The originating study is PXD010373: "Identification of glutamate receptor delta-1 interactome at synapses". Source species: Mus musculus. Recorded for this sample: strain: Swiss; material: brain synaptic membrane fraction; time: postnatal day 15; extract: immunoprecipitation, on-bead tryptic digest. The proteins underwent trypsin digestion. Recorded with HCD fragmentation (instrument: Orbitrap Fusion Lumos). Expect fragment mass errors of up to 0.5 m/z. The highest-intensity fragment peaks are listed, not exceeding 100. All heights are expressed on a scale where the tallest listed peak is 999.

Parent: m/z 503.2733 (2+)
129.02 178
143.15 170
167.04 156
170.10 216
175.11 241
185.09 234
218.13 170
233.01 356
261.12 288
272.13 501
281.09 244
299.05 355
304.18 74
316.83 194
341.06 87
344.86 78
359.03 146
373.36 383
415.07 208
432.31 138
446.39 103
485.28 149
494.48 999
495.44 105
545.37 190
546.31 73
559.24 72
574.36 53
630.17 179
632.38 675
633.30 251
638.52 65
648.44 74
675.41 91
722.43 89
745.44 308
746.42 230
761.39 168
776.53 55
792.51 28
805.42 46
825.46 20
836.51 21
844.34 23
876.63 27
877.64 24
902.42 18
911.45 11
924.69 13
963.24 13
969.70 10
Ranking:
1. EMISLKER	very high, 99%
Formula: C42H76N12O14S; Monoisotopic mass: 1004.5325 Da; Precursor error: -0.4 ppm; Intensity explained: 49%; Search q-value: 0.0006; Protein match: Catenin delta-2 (Ctnnd2, O35927); Position in protein: 1101-1108; Organism: Mus musculus
Marked peaks:
* 175.11 = y1
* 233.01 = a2
* 261.12 = b2
* 304.18 = y2
* 316.83 = y5(2+)
* 373.36 = y6(2+)
* 432.31 = y3
* 494.48 = p-H2O(2+)
* 545.37 = y4
* 574.36 = b5
* 632.38 = y5
* 633.30 = y5 13C
* 745.44 = y6
* 876.63 = y7